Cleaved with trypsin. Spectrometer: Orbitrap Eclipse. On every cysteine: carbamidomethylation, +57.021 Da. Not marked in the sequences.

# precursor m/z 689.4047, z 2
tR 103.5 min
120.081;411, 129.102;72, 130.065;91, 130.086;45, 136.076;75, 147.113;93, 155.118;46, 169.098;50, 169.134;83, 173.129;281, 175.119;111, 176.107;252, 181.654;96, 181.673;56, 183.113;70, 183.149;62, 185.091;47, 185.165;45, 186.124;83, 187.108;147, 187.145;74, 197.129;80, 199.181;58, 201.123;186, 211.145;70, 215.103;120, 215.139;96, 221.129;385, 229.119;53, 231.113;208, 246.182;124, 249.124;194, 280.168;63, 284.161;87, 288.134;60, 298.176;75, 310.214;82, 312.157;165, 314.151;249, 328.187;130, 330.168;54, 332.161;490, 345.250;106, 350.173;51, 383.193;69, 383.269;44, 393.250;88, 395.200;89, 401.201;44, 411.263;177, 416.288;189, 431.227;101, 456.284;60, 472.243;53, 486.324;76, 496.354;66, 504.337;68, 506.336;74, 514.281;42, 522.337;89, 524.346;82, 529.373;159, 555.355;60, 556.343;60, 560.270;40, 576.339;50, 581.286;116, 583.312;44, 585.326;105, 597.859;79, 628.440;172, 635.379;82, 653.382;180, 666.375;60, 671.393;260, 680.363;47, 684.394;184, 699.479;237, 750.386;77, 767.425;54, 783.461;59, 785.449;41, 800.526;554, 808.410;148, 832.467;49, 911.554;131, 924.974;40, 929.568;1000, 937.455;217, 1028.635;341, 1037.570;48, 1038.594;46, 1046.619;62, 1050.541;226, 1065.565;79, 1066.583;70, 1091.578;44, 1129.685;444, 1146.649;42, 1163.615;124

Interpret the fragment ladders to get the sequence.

Precursor: m/z 689.4047; charge: 2+; neutral mass: 1376.795 Da.

y fragments, read from the C-terminus, starting with one water and one proton (19.018):
y1 147.113: +128.095 = K
y2 246.182: +99.069 = V
y3 345.250: +99.068 = V
y4 416.288: +71.038 = A
y5 529.373: +113.085 = L/I
y6 628.440: +99.067 = V
y7 699.479: +71.039 = A
y8 800.526: +101.047 = T
y9 929.568: +129.042 = E
y10 1028.635: +99.067 = V
y11 1129.685: +101.050 = T
Last y ion to MH+: 248.12 = possibly F + T (order not shown)

b series, read from the N-terminus, beginning at a proton (1.007):
b2 249.124: +248.117 = possibly F + T (order not shown)
b3 350.173: +101.049 = T

Sequence with mass gaps: <248.117>TVETAVLAVVK. I and L are not distinguished.

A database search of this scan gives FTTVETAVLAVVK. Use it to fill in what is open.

The gap of 248.117 is FT, calculated 248.116.
Its calculated mass is 1376.792 Da, and the precursor gives 1376.795.

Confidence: firm
Interpreted peaks:
| m/z | ion |
|---|---|
| 929.568 | y9 |
| 800.526 | y8 |
| 332.161 | b3-H2O |
| 1129.685 | y11 |
| 120.081 | imm. F |
| 221.129 | a2 |
| 1028.635 | y10 |
| 173.129 | internal TV-CO |
| 699.479 | y7 |
| 231.113 | b2-H2O |
| 249.124 | b2 |
| 416.288 | y4 |
| 201.123 | internal TV |
| 628.440 | y6 |
| 312.157 | internal TVE-H2O |
| 529.373 | y5 |
| 911.554 | y9-H2O |
| 246.182 | y2 |
| 345.250 | y3 |
| 431.227 | b4-H2O |
| 147.113 | y1 |
| 129.102 | y1-H2O |
| 183.113 | internal TV-H2O |
| 456.284 | y9-H2O^2+ |
| 556.343 | y11-H2O^2+ |
| 330.168 | internal TVE |
| 229.119 | internal VE |
| 350.173 | b3 |
| 130.086 | y1-NH3 |
| 383.269 | internal VLAV |
| 401.201 | internal VETA |
| 560.270 | b5-H2O |